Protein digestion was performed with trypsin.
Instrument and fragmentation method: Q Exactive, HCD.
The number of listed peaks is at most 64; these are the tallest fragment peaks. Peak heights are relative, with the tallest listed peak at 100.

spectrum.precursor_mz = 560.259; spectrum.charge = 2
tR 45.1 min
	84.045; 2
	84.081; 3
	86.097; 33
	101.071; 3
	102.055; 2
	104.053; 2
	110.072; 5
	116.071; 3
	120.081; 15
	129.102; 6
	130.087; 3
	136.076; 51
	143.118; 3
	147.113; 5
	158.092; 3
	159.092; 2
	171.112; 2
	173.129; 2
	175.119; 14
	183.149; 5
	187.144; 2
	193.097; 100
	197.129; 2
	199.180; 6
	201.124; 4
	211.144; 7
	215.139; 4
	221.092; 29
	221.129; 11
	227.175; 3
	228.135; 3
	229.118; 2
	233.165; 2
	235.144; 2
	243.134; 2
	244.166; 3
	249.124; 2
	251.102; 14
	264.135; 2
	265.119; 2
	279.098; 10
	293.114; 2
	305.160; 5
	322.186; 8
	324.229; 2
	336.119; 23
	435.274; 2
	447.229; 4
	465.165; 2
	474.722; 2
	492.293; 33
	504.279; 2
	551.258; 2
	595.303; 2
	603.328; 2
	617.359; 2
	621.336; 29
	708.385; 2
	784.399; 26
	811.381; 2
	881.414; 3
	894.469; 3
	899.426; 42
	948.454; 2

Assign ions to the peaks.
{"y1+": 175.119, "y2+": 322.186, "y3+": 435.274, "y4+": 492.293, "y5+": 621.336, "y6+": 784.399, "y7+": 899.426, "b2+": 221.092, "b3+": 336.119, "y1-NH3+": 158.092, "y2-NH3+": 305.160, "y5-H2O+": 603.328, "y7-H2O+": 881.414, "a2+": 193.097, "precursor-H2O++": 551.258, "int(GI-CO)": 143.118, "int(GI)": 171.112, "int(YD-CO)": 251.102, "int(YE-CO)": 265.119, "int(YD)": 279.098, "int(YE)": 293.114, "int(DYEG)": 465.165, "imm E-H2O": 84.045, "imm L/I": 86.097, "imm E": 102.055, "imm F": 120.081, "imm Y": 136.076}

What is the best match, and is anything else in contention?
GYDYEGIFR
Chance of being right: 99%

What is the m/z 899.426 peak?
m/z 899.426: y7+, the last 7 residues (DYEGIFR), charge 1+.

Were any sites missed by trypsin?
Zero missed sites.